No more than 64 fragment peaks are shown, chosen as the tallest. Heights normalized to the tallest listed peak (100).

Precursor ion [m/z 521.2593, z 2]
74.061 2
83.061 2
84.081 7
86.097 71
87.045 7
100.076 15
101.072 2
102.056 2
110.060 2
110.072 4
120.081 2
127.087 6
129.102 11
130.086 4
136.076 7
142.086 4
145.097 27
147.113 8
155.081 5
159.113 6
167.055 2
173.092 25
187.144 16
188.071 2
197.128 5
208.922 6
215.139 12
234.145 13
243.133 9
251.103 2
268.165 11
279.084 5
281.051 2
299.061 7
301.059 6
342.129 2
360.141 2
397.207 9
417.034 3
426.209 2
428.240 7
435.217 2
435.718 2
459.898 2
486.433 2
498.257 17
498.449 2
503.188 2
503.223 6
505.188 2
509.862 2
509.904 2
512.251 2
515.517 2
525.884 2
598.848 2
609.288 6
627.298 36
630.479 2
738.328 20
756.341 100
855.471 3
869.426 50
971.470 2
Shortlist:
1. ATIEETYSK [99%]
Modified residues: none; Formula: C45H72N10O18; Error: +1.4 ppm; Intensity explained: 80%; Bond coverage: 7 of 8; From protein: F-BAR domain only protein 1 (FCHO1, O14526); Protein positions: 41-49; Taxon: Homo sapiens; Neutral mass: 1040.504 Da
Peak annotations: 74.061 immonium T, 84.081 immonium K-NH3, 86.097 immonium L/I, 102.056 immonium E, 129.102 y1-H2O, 130.086 y1-NH3, 136.076 immonium Y, 145.097 a2, 147.113 y1, 155.081 b2-H2O, 173.092 b2, 187.144 internal TI-CO, 197.128 internal TI-H2O, 215.139 internal TI, 234.145 y2, 243.133 internal IE, 251.103 internal YS, 268.165 b3-H2O, 342.129 internal EET-H2O, 360.141 internal EET, 397.207 y3, 426.209 y7-H2O++, 435.217 y7++, 498.257 y4, 512.251 parent-H2O++, 609.288 y5-H2O, 627.298 y5, 738.328 y6-H2O, 756.341 y6, 869.426 y7

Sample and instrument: The specimen is from Homo sapiens. Sample conditions: material: lung tumor tissue; clinical group: non-small cell lung carcinoma; extract: MHC class I immunoprecipitation (W6/32), eluted peptides. No protease was used to prepare these peptides. Analysis was carried out on orbitrap.